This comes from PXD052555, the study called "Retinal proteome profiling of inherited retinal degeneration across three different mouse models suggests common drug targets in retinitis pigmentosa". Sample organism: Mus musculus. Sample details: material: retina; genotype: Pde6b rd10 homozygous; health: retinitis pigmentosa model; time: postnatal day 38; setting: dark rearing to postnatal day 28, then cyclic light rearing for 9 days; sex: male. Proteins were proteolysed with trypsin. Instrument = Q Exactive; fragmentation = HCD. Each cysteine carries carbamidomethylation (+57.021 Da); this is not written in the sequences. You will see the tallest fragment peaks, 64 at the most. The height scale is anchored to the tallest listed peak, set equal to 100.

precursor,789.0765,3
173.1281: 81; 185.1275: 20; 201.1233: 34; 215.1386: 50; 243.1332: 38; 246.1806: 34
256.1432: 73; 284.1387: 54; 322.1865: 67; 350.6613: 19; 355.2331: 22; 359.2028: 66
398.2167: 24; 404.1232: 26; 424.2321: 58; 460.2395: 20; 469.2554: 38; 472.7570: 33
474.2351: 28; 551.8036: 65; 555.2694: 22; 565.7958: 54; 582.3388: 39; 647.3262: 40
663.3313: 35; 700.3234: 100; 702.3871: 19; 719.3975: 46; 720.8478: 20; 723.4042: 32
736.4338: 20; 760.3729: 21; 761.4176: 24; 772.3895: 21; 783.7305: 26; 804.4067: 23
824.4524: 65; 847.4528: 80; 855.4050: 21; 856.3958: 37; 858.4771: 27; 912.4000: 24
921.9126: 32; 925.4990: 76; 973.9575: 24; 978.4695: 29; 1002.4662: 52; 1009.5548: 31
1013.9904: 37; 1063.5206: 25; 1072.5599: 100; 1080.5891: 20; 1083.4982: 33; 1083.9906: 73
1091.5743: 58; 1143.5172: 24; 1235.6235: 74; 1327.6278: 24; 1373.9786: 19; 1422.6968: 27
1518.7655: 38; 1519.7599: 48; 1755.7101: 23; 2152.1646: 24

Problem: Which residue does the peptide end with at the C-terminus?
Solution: Lysine, K.

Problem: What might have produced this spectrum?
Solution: {"AIHFIHQPWYFTTTYNVVK": "99%"}

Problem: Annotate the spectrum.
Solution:
173.1281  y3++
185.1275  b2+
246.1806  y2+
256.1432  int(PW-CO)
284.1387  int(PW)
322.1865  b3+
398.2167  int(IHF)
424.2321  b7++
469.2554  b4+
472.7570  b8++
565.7958  b9++
582.3388  b5+
647.3262  b10++
719.3975  b6+
723.4042  y6+
824.4524  y7+
847.4528  b7+
925.4990  y8+
1002.4662  b16-NH3++
1013.9904  y16-NH3++
1072.5599  y9+
1235.6235  y10+
1422.6968  b11-H2O+
1518.7655  y12+
1519.7599  y12+ 13C

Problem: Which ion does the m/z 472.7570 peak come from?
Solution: The signal at m/z 472.7570 is annotated b8++: the first 8 residues (AIHFIHQP), charge 2+.

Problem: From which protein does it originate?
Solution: Retinaldehyde-binding protein 1 (Rlbp1, Q9Z275), residues 237 to 255.

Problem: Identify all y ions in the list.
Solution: y2, y3, y6, y7, y8, y9, y10 and y12.

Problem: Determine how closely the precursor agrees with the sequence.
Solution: We calculate m/z 789.0758, so the error is +0.9 ppm.